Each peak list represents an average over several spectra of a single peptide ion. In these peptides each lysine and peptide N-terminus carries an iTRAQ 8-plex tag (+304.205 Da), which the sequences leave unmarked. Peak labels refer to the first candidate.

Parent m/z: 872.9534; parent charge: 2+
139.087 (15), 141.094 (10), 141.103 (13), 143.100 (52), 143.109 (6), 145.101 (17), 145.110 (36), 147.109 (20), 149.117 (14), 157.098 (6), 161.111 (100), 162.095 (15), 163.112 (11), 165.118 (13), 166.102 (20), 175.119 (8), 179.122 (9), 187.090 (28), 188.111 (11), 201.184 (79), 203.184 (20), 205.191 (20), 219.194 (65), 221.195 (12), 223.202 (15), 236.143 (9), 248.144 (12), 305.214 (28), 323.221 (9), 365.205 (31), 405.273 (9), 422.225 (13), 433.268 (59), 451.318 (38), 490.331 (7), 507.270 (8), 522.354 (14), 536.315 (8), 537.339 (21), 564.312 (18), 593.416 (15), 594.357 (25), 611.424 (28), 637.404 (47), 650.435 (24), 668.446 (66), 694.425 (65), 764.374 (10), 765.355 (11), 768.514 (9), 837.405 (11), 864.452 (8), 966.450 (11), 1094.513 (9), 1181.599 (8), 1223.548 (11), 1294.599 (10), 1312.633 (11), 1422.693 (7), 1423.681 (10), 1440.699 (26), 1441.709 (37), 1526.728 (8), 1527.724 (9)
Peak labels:
451.318,y1 +K
522.354,y2 +A
1181.599,y8
1312.633,y9 +M
433.268,b1 +Q
564.312,b2 +M
837.405,b5 +GSE
966.450,b6 +E
1094.513,b7 +Q
1223.548,b8 +E
1294.599,b9 +A
405.273,a1
536.315,a2
864.452,p-NH3++
305.214,cleaved tag
Peptide: QMGSEEQEAK (very high, 99%)
Modified residues: only the fixed ones; Chemical formula: C58[13C]14H121N19[15N]2O26S; Share of listed intensity explained: 18%; Protein match: Hydroxycarboxylate dehydrogenase B (hcxB, P30178); Residues: 22-31; Taxon: Escherichia coli; Order not fixed by the main ion series: G3-E5

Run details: Sampled organism(s): Escherichia coli. Fragmented using HCD.